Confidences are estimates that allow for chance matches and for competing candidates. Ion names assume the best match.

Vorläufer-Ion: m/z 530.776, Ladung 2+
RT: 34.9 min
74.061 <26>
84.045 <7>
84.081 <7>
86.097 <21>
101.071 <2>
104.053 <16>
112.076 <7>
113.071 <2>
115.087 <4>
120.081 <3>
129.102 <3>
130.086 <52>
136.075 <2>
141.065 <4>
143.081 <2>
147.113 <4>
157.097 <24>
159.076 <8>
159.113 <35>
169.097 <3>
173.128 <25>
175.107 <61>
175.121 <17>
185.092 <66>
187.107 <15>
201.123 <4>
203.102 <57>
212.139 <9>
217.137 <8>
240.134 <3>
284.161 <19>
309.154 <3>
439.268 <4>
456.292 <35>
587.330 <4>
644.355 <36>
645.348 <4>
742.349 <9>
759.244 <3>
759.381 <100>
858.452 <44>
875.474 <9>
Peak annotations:
175.121	y1
456.292	y4
587.330	y5
644.355	y6
759.381	y7
858.452	y8
203.102	b2
439.268	y4-NH3
742.349	y7-NH3
185.092	b2-H2O
284.161	b3-H2O
74.061	a1
175.107	a2
169.097	PA internal
173.128	TV-CO internal
201.123	TV internal
86.097	immonium L/I
104.053	immonium M
Candidate peptides:
- TTVN[Deamidated]GMPALR | 0.30

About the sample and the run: Biological source: Escherichia coli. Recorded for this sample: run type: fraction series; material: cells; pool: peptides of all growth temperatures (37°C and 42°C); extract: high pH reversed-phase peptide fraction. Protease used: trypsin. The instrument used was Q Exactive.